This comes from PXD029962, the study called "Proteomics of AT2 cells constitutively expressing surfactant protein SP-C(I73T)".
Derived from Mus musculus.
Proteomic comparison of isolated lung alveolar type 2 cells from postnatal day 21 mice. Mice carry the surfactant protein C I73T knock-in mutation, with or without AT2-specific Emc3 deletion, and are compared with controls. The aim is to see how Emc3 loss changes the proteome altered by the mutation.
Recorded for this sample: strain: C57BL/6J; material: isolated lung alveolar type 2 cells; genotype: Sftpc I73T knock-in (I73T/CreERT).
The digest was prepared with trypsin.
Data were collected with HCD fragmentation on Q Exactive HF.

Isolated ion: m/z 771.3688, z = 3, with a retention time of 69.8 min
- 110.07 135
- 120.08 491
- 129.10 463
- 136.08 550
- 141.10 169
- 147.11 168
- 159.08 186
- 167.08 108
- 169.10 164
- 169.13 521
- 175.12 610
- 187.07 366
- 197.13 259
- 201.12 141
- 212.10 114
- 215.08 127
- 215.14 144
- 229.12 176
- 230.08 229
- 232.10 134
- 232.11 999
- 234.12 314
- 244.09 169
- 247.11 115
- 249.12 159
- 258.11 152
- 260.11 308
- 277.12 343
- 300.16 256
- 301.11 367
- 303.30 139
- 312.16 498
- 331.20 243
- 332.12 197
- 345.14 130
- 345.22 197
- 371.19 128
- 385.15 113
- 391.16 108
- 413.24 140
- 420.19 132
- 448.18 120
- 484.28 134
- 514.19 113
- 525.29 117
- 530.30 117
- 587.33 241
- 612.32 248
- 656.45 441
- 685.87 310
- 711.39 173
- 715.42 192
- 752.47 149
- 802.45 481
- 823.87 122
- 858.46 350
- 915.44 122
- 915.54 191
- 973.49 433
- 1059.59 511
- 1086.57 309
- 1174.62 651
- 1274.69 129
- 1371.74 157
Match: ADNFEYSDPVDGSISKNQGLR (confidence 0.99)
Modified residues: none
Error: +5.6 ppm
Bond coverage: 12 of 20
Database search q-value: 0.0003
Protein: Phosphoglucomutase-1 (Pgm1, Q9D0F9)
Order not fixed by the main ion series: A1-D2, E5-D8, P9-V10, G12-S13, N17-Q18, G19-L20
Ion assignments:
| m/z | ion |
|---|---|
| 175.12 | y1 |
| 345.22 | y3 |
| 587.33 | y5 |
| 715.42 | y6 |
| 802.45 | y7 |
| 915.54 | y8 |
| 1059.59 | y10 |
| 530.30 | y10^2 |
| 1174.62 | y11 |
| 685.87 | y13^2 |
| 187.07 | b2 |
| 301.11 | b3 |
| 448.18 | b4 |
| 159.08 | a2 |
| 420.19 | a4 |
| 312.16 | internal DPV |
| 391.16 | internal NFE |
| 120.08 | imm F |
| 136.08 | imm Y |